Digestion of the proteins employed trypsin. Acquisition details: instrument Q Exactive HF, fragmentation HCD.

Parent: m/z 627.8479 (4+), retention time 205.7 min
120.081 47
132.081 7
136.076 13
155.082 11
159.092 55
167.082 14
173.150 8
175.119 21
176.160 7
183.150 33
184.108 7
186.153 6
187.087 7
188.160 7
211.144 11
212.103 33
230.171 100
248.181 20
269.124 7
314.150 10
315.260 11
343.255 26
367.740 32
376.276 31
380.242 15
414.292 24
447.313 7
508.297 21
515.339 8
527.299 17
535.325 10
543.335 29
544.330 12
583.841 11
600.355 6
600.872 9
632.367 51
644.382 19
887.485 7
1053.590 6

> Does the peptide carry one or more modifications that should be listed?
Yes, report a TMT 6/10/11-plex tag on the N-terminus and a TMT 6/10/11-plex tag on K17.

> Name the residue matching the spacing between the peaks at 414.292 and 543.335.
Spacing 129.043 -> glutamate (E), residue mass 129.043.

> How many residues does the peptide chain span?
Length: 18 residues.

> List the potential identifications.
(tmt)-LAETWGPNFPIFGDTTK(tmt)R
Reliability: very strong

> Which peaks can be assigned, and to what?
120.081 immonium F, 155.082 int(GP), 159.092 immonium W, 175.119 y(1), 183.150 int(PI-CO), 184.108 int(PN-CO), 211.144 int(PI), 212.103 int(PN), 230.171 whole tag, 269.124 int(GPN), 315.260 a(1), 343.255 b(1), 367.740 y(4)^2, 414.292 b(2), 515.339 a(3), 527.299 y(7)^2, 543.335 b(3), 583.841 y(8)^2, 632.367 y(9)^2, 644.382 b(4), 887.485 b(6), 1053.590 y(7)

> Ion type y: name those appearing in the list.
y1, y4, y7, y8 and y9.

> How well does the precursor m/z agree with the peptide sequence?
The calculated m/z equals 627.8467; accordingly, the error equals +1.9 ppm.